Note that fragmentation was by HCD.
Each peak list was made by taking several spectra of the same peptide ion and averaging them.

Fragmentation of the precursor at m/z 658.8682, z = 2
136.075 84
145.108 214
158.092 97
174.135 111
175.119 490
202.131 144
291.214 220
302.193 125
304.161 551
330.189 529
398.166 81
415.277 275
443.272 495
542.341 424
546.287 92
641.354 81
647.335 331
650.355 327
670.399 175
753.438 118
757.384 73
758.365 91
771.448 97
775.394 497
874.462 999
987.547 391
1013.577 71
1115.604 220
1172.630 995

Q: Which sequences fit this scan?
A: (+144.10)-GQIVQTLEER
Certainty: 99%

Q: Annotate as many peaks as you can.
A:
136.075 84 unknown
145.108 214 cleaved tag
158.092 97 y1-NH3
174.135 111 a1
175.119 490 y1
202.131 144 b1
291.214 220 unknown
302.193 125 a2
304.161 551 y2
330.189 529 b2
398.166 81 unknown
415.277 275 a3
443.272 495 b3
542.341 424 b4
546.287 92 y4
641.354 81 unknown
647.335 331 y5
650.355 327 parent-NH3++
670.399 175 b5
753.438 118 b6-H2O
757.384 73 y6-H2O
758.365 91 y6-NH3
771.448 97 b6
775.394 497 y6
874.462 999 y7
987.547 391 y8
1013.577 71 b8
1115.604 220 y9
1172.630 995 unknown

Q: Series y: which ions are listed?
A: y1, y2, y4, y5, y6, y7, y8 and y9.

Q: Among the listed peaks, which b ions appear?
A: b1, b2, b3, b4, b5, b6 and b8.

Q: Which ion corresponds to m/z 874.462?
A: For m/z 874.462, the assignment is y7: the last 7 residues (VQTLEER), charge 1+.